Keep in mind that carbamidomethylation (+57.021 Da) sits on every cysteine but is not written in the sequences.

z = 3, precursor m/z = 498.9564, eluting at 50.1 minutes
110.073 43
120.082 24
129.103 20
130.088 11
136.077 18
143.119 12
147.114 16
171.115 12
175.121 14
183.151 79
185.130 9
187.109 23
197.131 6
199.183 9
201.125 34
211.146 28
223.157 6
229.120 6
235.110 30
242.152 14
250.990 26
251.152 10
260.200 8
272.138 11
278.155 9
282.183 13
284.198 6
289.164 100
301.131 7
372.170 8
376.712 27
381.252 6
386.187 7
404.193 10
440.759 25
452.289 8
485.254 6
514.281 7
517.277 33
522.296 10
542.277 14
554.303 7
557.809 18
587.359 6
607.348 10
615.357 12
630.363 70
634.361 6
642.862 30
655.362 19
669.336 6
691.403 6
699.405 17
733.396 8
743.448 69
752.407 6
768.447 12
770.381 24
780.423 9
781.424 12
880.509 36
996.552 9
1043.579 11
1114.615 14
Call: PLAVAYHLIIDNR
Estimated confidence: 99%
Mods: none | Monoisotopic mass: 1493.8354 Da | Error: +8.0 ppm | Explained intensity: 75% | Backbone bonds with an ion: 12 of 12 | Measured neutral mass: 1493.847 Da | Order taken from the database: none
Peak annotations: H immonium (110.073) | Y immonium (136.077) | internal AV-28 (143.119) | internal AV (171.115) | y1 (175.121) | a2 (183.151) | internal LA (185.130) | internal ID-28 (201.125) | b2 (211.146) | internal HL-28 (223.157) | internal ID (229.120) | internal AY (235.110) | internal AVA (242.152) | internal HL (251.152) | y2-17 (272.138) | b3 (282.183) | internal LAV (284.198) | y2 (289.164) | internal YH (301.131) | internal AYH (372.170) | b7^2+ (376.712) | b4 (381.252) | y3-18 (386.187) | y3 (404.193) | y7^2+ (440.759) | b5 (452.289) | internal AYHL (485.254) | y4 (517.277) | y8^2+ (522.296) | y9^2+ (557.809) | a6 (587.359) | y10^2+ (607.348) | b6 (615.357) | y5 (630.363) | y11^2+ (642.862) | y12^2+ (699.405) | y6 (743.448) | y7 (880.509) | y8 (1043.579) | y9 (1114.615)

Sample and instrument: Sample: Homo sapiens. The spectra were recorded with HCD fragmentation.